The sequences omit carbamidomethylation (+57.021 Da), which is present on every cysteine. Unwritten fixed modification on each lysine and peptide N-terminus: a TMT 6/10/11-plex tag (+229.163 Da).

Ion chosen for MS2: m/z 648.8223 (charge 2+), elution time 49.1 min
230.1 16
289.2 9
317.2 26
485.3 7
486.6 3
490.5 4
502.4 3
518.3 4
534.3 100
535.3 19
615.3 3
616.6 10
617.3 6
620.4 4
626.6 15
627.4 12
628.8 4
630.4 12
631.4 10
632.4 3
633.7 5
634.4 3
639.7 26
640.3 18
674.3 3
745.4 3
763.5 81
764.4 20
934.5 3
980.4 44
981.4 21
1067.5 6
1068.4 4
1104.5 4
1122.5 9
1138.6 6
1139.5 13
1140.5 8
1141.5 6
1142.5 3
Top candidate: SPAYDGNTSR 0.99
Mods: only the fixed ones
Chemical formula: C51[13C]4H86N15[15N]O20
Intensity explained: 70%
Bond coverage: 5 of 9
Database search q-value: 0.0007
Order not fixed by the main ion series: P2-A3, Y4-D5, G6-N7, T8-S9
Peak assignments:
m/z 534.3: y5
m/z 980.4: y9
m/z 317.2: b1 +S
m/z 485.3: b3 +PA
m/z 763.5: b5 +YD
m/z 934.5: b7 +GN
m/z 1122.5: b9 +TS
m/z 630.4: b4-H2O
m/z 745.4: b5-H2O
m/z 1104.5: b9-H2O
m/z 289.2: a1
m/z 620.4: a4
m/z 639.7: prec-H2O++
m/z 535.3: y5 isotope
m/z 764.4: b5 isotope
m/z 981.4: y9 isotope

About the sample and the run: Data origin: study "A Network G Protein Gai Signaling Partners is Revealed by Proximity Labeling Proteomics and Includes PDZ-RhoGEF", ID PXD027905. Sample: Homo sapiens. enzyme=trypsin. MS/MS on Orbitrap Fusion, fragmentation by CID. MS2 resolution: low (0.5 m/z tolerance).